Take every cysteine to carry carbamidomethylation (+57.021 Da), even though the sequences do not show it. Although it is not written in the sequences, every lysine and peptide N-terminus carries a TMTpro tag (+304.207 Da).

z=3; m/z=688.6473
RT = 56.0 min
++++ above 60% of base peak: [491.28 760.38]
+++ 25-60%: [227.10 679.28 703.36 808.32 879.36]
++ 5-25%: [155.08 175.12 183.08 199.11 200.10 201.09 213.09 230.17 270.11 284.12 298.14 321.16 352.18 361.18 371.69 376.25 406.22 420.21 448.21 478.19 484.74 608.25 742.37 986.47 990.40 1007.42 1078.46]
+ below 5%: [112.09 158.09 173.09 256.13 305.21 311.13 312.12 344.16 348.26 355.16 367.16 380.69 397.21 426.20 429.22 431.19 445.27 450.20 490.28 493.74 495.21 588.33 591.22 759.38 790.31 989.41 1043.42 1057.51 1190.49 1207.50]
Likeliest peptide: ADPDGPEAQAEACSGER
Match confidence: secure, 99%
Could also be: -
Mods: only the fixed ones
Molecular formula: C76[13C]7H131N23[15N]2O34S
Calculated monoisotopic mass: 2062.9187 Da
Mass error: +0.7 ppm
Explained intensity: 85%
Backbone bonds with an ion: 15 of 16
Taxon: Homo sapiens
Neutral mass: 2062.920 Da
Residues whose order the peaks leave open: G15-E16
Marked peaks:
- y1, 175.12
- y3, 361.18
- y4, 448.21
- y5, 608.25
- y6, 679.28
- y7, 808.32
- y8, 879.36
- y9, 1007.42
- y10, 1078.46
- y11, 1207.50
- b1, 376.25
- b2, 491.28
- b3, 588.33
- b4, 703.36
- b5, 760.38
- b7, 986.47
- b8, 1057.51
- y1-NH3, 158.09
- y3-NH3, 344.16
- y4-NH3, 431.19
- y5-NH3, 591.22
- y7-H2O, 790.31
- y9-H2O, 989.41
- y9-NH3, 990.40
- y9-H2O++, 495.21
- b5-H2O, 742.37
- a1, 348.26
- int. GP, 155.08
- int. EA-CO, 173.09
- int. EA-H2O, 183.08
- int. PE-CO, 199.11
- int. AQ, 200.10
- int. EA, 201.09
- int. DP, 213.09
- int. PE, 227.10
- int. PDG, 270.11
- int. GPE, 284.12
- int. PEA, 298.14
- int. GPEA, 355.16
- int. PDGP, 367.16
- int. PEAQ, 426.20
- imm(R-NH3), 112.09
- whole tag, 305.21

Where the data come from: Species of origin: Homo sapiens. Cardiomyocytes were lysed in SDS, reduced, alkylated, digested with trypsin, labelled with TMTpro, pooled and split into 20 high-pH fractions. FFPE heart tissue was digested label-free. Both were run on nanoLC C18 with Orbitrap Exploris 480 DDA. The digestion used trypsin. Instrument: Orbitrap Exploris 480 (fragmentation by HCD).